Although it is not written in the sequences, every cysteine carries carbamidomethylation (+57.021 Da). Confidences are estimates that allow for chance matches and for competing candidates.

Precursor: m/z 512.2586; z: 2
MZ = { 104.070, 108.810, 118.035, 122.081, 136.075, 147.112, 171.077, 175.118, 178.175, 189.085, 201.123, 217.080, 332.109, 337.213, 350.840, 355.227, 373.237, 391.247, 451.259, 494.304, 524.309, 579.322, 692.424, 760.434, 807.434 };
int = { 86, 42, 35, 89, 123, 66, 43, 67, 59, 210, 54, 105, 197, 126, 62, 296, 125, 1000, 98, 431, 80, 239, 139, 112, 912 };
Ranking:
#1 SEDIQLYR [firm]
Modifications: none | Chemical formula: C44H70N12O16 | Calculated monoisotopic mass: 1022.5033 Da | Error: -0.6 ppm | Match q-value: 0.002 | Source protein: Proteasome assembly chaperone 1 (PSMG1, Q9VNI4) | Species: Drosophila melanogaster
Peak annotations:
807.434  y6
579.322  y4
189.085  a2
332.109  b3
136.075  imm. Y
217.080  b2
451.259  y3
175.118  y1

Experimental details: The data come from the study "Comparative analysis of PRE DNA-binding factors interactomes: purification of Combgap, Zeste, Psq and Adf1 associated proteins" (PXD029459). The biological source of the sample is Drosophila melanogaster. Peptides were produced with trypsin as the protease. Data acquired on Orbitrap Fusion Lumos.